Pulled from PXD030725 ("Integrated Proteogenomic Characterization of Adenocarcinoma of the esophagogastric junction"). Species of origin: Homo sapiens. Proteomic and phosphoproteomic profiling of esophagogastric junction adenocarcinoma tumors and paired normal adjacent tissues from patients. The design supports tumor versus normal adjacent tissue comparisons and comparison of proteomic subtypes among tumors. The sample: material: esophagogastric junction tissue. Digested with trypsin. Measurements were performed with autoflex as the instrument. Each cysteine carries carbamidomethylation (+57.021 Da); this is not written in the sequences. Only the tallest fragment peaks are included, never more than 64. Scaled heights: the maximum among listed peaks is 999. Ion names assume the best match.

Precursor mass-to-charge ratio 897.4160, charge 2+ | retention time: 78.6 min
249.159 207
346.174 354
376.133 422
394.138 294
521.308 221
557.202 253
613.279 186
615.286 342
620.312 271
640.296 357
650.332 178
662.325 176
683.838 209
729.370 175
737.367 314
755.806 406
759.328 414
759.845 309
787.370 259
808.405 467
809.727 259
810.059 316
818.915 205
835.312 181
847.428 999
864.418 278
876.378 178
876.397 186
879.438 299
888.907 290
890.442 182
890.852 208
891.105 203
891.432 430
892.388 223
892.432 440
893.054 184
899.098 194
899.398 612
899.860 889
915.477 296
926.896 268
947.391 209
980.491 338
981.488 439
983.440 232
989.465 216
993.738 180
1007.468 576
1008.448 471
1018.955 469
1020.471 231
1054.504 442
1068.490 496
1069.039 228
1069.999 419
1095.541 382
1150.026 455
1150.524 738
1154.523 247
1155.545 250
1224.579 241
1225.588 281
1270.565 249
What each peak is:
521.308,y4
847.428,y7
1007.468,y8
1154.523,y9
759.328,y12^2
640.296,b5
787.370,b6
947.391,b7
989.465,y8-H2O
249.159,a2
888.907,precursor-NH3^2
Interpretation: IYFTDFCPDNLFNK
Confidence: 70%
Other candidates: other, probability 30%
Neutral mass: 1792.817 Da